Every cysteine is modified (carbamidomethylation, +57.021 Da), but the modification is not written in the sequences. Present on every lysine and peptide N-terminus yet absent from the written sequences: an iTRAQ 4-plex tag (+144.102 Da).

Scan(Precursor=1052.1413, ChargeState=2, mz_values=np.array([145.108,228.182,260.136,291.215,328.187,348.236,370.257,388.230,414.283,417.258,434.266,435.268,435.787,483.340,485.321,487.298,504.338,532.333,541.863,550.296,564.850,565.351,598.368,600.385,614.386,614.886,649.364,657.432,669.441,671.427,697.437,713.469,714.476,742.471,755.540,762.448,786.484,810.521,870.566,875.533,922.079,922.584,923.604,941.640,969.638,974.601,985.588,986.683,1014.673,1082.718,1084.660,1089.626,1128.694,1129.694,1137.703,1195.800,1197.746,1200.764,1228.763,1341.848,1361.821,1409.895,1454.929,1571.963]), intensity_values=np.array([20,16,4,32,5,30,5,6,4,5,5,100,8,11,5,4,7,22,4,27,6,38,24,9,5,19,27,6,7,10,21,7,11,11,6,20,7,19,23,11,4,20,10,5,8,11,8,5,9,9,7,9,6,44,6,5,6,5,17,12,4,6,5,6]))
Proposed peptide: DKPLKDVIIVDSGK (very strong)
Formula: C84[13C]12H167N21[15N]4O26; Precursor error: -5.6 ppm; Explained intensity: 74%; Cleavages seen: 12 of 13; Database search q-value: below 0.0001; Observed mass: 2102.268 Da; Order taken from the database: P3-L4
Matched peaks:
cleaved tag 145.108
b1 260.136
y1 291.215
internal DVI 328.187
y2 348.236
internal KP 370.257
internal KD 388.230
y3-H2O 417.258
y3 435.268
internal KPL 483.340
internal KDV 487.298
a2 504.338
b2 532.333
y4 550.296
internal PLKD 598.368
internal LKDV 600.385
b7++ 614.886
y5 649.364
b8++ 671.427
internal PLKDV 697.437
a4 714.476
b4 742.471
internal KPLK 755.540
y6 762.448
y12++ 786.484
internal PLKDVI 810.521
y7 875.533
y13++ 922.584
y8 974.601
b5 1014.673
y9 1089.626
b6 1129.694
a7 1200.764
b7 1228.763
b8 1341.848
y10 1361.821
b9 1454.929
y12 1571.963

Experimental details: This sample is of Mus musculus origin. Experimental condition: material: sperm; itraq mix: Cmtm4 knockout and wild type. Cleavage enzyme: trypsin. The instrument used was Q Exactive.